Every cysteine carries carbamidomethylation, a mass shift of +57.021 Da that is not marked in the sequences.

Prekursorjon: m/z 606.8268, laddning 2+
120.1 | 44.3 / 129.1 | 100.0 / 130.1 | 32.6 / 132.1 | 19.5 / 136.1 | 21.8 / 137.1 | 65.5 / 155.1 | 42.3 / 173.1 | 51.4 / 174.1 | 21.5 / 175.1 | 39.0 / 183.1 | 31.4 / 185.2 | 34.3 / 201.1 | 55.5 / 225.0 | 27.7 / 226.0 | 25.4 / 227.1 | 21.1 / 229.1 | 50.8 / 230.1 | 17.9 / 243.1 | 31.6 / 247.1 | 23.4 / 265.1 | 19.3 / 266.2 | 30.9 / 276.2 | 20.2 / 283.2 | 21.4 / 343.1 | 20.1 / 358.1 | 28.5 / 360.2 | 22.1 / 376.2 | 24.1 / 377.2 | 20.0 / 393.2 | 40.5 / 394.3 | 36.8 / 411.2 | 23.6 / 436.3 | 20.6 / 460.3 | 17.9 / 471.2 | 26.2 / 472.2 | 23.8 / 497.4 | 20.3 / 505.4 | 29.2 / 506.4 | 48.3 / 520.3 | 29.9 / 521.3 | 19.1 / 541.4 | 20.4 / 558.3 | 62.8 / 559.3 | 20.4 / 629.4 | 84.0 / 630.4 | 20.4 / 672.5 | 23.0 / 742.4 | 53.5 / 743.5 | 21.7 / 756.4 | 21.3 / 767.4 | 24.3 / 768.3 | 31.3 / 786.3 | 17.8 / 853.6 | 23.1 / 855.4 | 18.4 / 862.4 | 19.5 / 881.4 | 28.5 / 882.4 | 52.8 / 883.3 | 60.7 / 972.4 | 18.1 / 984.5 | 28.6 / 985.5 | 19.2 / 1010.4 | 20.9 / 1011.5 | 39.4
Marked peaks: 155.1 y1 +K(+8.01) | 283.2 y2 +Q | 411.2 y3 +Q | 558.3 y4 +F | 629.4 y5 +A | 742.4 y6 +L | 984.5 y8 +NQ | 229.1 b2 +LD | 343.1 b3 +N | 471.2 b4 +Q | 137.1 y1-H2O | 265.1 y2-H2O | 393.2 y3-H2O | 201.1 a2 | 120.1 imm(F) | 559.3 y4 iso1 | 630.4 y5 iso1 | 743.5 y6 iso1 | 985.5 y8 iso1
Interpretation: LDNQLAFQQK(+8.01)
Estimated probability: 0.99
Calculated mass: 1211.6390 Da
Mass error: +0.1 ppm
Share of listed intensity explained: 35%
Organism: Homo sapiens
Observed mass: 1211.639 Da
Order taken from the database: L1-D2

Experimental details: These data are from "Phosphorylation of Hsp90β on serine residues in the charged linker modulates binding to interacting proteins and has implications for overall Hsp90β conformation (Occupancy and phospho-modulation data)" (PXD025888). The biological source of the sample is Homo sapiens. MS/MS acquired on Orbitrap Fusion. MS2 resolution: low (0.5 m/z tolerance).